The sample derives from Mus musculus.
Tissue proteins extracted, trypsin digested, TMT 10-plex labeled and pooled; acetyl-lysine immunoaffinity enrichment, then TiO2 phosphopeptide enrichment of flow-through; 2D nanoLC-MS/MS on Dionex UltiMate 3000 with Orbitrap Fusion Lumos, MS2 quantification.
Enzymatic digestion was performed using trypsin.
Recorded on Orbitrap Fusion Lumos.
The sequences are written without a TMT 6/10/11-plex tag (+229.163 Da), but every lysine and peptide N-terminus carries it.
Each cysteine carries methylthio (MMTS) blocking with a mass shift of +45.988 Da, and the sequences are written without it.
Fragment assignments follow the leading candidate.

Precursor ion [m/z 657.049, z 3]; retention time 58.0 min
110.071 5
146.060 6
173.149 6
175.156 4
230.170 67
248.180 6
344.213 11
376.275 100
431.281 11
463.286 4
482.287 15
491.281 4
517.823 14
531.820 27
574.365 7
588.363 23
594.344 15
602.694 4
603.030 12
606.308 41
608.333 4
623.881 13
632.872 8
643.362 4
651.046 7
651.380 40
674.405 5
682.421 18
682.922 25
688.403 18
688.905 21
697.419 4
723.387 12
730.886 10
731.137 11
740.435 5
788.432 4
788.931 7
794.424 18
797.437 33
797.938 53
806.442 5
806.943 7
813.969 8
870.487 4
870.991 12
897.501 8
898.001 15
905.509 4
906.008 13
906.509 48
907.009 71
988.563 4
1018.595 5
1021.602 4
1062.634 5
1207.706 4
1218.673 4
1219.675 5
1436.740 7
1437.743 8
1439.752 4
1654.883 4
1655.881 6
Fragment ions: 376.275 = y1 +K; 594.344 = y2 +W(+31.99); 723.387 = y3 +E; 794.424 = y4 +A; 682.421 = y7(2+) +KVL; 344.213 = b1 +N; 491.281 = b2 +F; 606.308 = b3 +D; 482.287 = b4(2+) +K; 1062.634 = b5 +V; 531.820 = b5(2+); 588.363 = b6(2+) +L; 623.881 = b7(2+) +A; 688.403 = b8(2+) +E; 797.437 = b9(2+) +W(+31.99); 988.563 = y6-18; 788.432 = b9-18(2+); 788.931 = b9-17(2+); 463.286 = a2; 651.046 = parent-18(3+); 651.380 = parent-17(3+); 230.170 = tag ion; 682.922 = y7(2+) iso1; 688.905 = b8(2+) iso1; 797.938 = b9(2+) iso1
Rank 1: NFDKVLAEW(+31.99)K [90%]
Theoretical neutral mass: 1968.1289 Da | Explained intensity: 61% | Backbone bonds with an ion: 9 of 9 | Precursor neutral mass: 1968.125 Da | Order not shown by the fragments: none